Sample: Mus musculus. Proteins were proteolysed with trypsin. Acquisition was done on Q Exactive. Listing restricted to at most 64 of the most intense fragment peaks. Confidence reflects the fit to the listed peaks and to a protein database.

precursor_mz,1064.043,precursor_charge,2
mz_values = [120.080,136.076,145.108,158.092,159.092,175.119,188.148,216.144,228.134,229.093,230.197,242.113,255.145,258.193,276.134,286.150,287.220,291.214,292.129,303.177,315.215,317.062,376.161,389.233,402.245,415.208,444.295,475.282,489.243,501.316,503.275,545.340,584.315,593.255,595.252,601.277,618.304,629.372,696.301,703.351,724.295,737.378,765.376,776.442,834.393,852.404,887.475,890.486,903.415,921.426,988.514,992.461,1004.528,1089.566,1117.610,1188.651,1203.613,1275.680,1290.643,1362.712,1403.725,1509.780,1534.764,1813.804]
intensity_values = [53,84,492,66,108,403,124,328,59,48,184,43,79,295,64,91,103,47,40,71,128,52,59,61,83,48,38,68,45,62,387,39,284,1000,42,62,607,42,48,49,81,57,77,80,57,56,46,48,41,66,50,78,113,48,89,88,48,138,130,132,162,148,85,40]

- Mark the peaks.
  120.080 is immonium F, 145.108 is whole tag, 158.092 is y1-NH3, 175.119 is y1, 228.134 is int LN, 229.093 is int NN, 230.197 is a1, 258.193 is b1, 276.134 is int FQ, 286.150 is y2-NH3, 303.177 is y2, 376.161 is int NNF, 389.233 is b2, 402.245 is y3, 475.282 is a3, 489.243 is int LNNF, 501.316 is y4, 503.275 is b3, 601.277 is b4-NH3, 618.304 is b4, 629.372 is y5, 737.378 is a5, 765.376 is b5, 776.442 is y6, 834.393 is b6-H2O, 852.404 is b6, 890.486 is y7, 921.426 is b7-H2O, 992.461 is b8-H2O, 1004.528 is y8, 1117.610 is y9, 1188.651 is y10, 1275.680 is y11, 1362.712 is y12, 1509.780 is y13

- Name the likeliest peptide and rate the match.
  #1 (itraq4)-LMNDFSSALNNFQVVQR - confident, 99%

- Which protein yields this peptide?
  Syntaxin-12 (Stx12, Q9ER00), residues 106 to 122.

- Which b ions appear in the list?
  b1, b2, b3, b4, b5 and b6.